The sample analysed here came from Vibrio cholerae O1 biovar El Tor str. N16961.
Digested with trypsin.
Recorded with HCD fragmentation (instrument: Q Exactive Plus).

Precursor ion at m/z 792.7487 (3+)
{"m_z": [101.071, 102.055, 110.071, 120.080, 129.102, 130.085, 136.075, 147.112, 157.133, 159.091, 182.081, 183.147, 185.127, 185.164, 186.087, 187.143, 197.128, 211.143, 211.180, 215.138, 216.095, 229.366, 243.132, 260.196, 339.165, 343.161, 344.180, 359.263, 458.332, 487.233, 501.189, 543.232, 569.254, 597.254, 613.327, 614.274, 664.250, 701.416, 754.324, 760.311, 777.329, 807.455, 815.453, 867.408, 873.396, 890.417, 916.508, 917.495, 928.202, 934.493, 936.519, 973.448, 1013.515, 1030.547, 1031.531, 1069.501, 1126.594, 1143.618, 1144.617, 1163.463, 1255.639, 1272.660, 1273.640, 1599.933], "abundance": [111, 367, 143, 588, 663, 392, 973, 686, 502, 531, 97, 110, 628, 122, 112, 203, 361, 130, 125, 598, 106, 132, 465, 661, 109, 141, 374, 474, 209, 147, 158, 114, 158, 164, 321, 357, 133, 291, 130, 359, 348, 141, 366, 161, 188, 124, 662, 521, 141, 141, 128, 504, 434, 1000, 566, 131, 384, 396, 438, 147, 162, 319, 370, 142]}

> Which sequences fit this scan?
IAEDNAYITIELNTNNEVVIK
Probability correct: 99%

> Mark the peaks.
102.06 → immonium E
129.10 → y1-H2O
130.09 → y1-NH3
136.08 → immonium Y
147.11 → y1
157.13 → a2
185.13 → b2
186.09 → internal NA
187.14 → internal IT-CO
197.13 → internal IT-H2O
215.14 → internal IT
216.10 → internal NT
243.13 → internal IE
260.20 → y2
343.16 → internal NEV
344.18 → internal TIE
359.26 → y3
458.33 → y4
543.23 → b5
597.25 → b6-NH3
614.27 → b6
701.42 → y6
760.31 → b7-NH3
777.33 → b7
815.45 → y7
873.40 → b8-NH3
890.42 → b8
916.51 → y8
917.50 → y16++
973.45 → b9-H2O
1013.52 → y9-NH3
1030.55 → y9
1126.59 → y10-NH3
1143.62 → y10
1144.62 → y10 isotope
1255.64 → y11-NH3
1272.66 → y11